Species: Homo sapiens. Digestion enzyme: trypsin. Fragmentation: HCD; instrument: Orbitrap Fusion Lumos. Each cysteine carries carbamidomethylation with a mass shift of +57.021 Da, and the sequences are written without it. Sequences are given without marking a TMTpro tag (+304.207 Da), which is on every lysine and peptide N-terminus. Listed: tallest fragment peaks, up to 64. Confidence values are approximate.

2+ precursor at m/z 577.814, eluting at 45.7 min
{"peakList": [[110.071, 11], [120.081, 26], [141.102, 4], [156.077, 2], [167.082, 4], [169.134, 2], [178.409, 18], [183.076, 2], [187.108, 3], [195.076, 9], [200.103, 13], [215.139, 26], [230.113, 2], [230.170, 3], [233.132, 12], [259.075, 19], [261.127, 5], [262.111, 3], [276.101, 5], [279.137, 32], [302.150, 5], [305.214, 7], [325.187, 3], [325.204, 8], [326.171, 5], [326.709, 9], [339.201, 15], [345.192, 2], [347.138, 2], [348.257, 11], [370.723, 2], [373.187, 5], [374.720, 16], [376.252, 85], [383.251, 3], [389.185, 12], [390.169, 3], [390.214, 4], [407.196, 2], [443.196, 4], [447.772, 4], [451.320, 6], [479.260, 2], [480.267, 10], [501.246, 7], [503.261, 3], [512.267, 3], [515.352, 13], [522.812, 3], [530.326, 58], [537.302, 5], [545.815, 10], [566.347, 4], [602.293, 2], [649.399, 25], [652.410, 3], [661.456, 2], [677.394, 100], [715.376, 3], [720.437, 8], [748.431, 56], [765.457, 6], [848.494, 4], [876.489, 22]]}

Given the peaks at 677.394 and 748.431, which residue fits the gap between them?
Here the gap is 71.037, a match for alanine (A) with its residue mass of 71.037.

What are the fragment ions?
[(677.394, "b4"), (376.252, "b1"), (530.326, "b3"), (748.431, "b5"), (279.137, "y2"), (215.139, "y2-CH4SO"), (120.081, "immonium F"), (649.399, "a4"), (876.489, "b6"), (200.103, "internal-AQ"), (389.185, "y3-H2O"), (348.257, "a1"), (545.815, "prec-CH4SO^2+"), (720.437, "a5"), (501.246, "internal-PGFAQ"), (305.214, "intact tag"), (261.127, "y2-H2O"), (302.150, "internal-PGF"), (276.101, "internal-QM[Oxidation]"), (373.187, "internal-PGFA"), (848.494, "a6"), (390.169, "y3-NH3"), (715.376, "y7-CH4SO"), (347.138, "internal-AQM[Oxidation]"), (407.196, "y3")]

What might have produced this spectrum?
APGFAQM[Oxidation]L
Probability correct: 0.99
Other candidates: none

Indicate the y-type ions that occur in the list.
y2 and y3.

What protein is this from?
T-complex protein 1 subunit theta (CCT8, P50990), residues 8 to 15.

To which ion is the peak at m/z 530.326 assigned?
The peak at m/z 530.326 belongs to b3, i.e. the first 3 residues (APG), charge 1+.

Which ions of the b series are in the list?
b1, b3, b4, b5 and b6.